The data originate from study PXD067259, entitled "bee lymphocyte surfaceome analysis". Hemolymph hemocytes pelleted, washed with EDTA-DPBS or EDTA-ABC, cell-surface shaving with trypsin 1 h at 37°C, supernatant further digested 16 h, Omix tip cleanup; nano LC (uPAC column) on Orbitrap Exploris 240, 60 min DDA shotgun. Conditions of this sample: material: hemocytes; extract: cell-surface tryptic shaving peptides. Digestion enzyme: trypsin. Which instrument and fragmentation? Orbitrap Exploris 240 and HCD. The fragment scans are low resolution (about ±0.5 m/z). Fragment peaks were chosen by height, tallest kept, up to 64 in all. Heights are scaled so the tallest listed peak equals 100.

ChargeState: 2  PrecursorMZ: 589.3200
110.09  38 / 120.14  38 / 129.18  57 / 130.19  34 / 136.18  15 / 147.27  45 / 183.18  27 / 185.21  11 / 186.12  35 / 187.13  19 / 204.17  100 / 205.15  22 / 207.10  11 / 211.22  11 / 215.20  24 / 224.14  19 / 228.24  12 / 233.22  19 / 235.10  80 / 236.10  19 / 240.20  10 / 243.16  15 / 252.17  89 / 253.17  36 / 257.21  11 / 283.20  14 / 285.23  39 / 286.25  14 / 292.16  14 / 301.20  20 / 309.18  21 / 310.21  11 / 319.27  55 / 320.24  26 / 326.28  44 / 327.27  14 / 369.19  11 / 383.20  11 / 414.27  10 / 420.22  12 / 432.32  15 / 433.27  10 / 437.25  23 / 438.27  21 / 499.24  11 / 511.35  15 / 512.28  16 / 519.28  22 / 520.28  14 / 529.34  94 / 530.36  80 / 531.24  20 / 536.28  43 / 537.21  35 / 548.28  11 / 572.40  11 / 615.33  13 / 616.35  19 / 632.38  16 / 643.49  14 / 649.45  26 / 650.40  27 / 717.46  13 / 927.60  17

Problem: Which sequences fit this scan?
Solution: NHGQVIPIDGK
Probability correct: 99%
Other contenders: none in contention

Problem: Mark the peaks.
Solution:
- Imm-H, 110.09
- y1-H2O, 129.18
- y1, 147.27
- y2-H2O, 186.12
- y2, 204.17
- a2, 224.14
- b2-NH3, 235.10
- b2, 252.17
- b3-NH3, 292.16
- y3-H2O, 301.20
- b3, 309.18
- y3, 319.27
- y4-H2O, 414.27
- b4-NH3, 420.22
- y4, 432.32
- b4, 437.25
- y5-H2O, 511.35
- y5-NH3, 512.28
- b5-NH3, 519.28
- y5, 529.34
- b5, 536.28
- b6-NH3, 632.38
- b6, 649.45